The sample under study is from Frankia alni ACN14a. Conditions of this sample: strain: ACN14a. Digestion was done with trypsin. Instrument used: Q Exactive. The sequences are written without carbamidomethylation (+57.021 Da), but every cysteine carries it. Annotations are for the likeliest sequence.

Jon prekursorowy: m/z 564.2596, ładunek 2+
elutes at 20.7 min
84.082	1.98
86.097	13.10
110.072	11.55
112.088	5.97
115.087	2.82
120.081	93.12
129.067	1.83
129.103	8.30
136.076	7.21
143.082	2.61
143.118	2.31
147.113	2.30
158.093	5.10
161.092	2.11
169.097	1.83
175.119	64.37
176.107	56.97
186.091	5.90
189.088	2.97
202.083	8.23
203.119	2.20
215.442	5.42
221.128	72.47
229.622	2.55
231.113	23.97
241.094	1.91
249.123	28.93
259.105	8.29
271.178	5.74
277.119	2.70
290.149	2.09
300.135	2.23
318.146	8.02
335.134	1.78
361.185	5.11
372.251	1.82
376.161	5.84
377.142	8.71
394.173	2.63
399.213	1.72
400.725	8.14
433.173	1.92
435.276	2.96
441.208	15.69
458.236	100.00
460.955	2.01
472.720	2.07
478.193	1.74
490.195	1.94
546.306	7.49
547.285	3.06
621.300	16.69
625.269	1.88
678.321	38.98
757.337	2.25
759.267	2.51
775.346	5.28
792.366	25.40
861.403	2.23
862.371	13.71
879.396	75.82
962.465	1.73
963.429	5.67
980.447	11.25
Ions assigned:
mz,ion
112.09,R-NH3 immonium
120.08,F immonium
136.08,Y immonium
158.09,y1-NH3
161.09,int TS-CO
169.10,int PA
175.12,y1
189.09,int TS
202.08,int SN
221.13,a2
231.11,b2-H2O
241.09,int SNG-H2O
249.12,b2
259.11,int SNG
290.15,y2
318.15,b3-H2O
335.13,int NGY
361.19,y3
433.17,b4-NH3
441.21,y4-NH3
458.24,y4
490.20,b5-NH3
621.30,y5
678.32,y6
792.37,y7
862.37,y8-NH3
879.40,y8
980.45,y9
Peptide matches:
1. FTSNGYPADR, 0.99
Monoisotopic mass: 1126.5043 Da | Precursor error: +0.3 ppm | Bond coverage: 9 of 9 | Residues the ladder does not order: none